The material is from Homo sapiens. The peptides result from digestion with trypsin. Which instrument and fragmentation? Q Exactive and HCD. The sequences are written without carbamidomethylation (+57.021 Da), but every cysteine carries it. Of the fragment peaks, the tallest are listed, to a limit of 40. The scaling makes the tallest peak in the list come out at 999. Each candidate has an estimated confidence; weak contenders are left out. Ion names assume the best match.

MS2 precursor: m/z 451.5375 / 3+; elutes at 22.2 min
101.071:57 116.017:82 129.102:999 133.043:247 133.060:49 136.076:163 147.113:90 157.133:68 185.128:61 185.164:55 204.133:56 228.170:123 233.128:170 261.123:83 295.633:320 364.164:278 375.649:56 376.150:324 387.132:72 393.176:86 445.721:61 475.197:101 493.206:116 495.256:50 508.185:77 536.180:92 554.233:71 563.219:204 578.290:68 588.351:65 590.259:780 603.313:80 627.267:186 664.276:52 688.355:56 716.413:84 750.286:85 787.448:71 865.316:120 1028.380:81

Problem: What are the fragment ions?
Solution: 147.113 (y1) | 204.133 (y2) | 364.164 (y3) | 493.206 (y4) | 590.259 (y5) | 295.633 (y5++) | 750.286 (y6) | 375.649 (y6++) | 865.316 (y7) | 1028.380 (y8) | 563.219 (y9++) | 627.267 (y10++) | 228.170 (b2) | 603.313 (b5) | 129.102 (y1-H2O) | 475.197 (y4-H2O) | 233.128 (internal PY-CO) | 261.123 (internal PY) | 376.150 (internal PYD) | 387.132 (internal CPE) | 536.180 (internal PYDC) | 133.043 (immonium C(cam)) | 136.076 (immonium Y)

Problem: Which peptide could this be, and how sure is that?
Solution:
1. VKPYDCPECGK (very strong, 99%)

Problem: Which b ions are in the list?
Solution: b2 and b5.

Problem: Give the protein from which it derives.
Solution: Zinc finger protein 460 (ZNF460, Q14592), residues 193 to 203.

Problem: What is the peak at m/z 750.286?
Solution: Peak at m/z 750.286, assigned y6: the last 6 residues (CPECGK), charge 1+.

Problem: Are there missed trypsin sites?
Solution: No missed sites.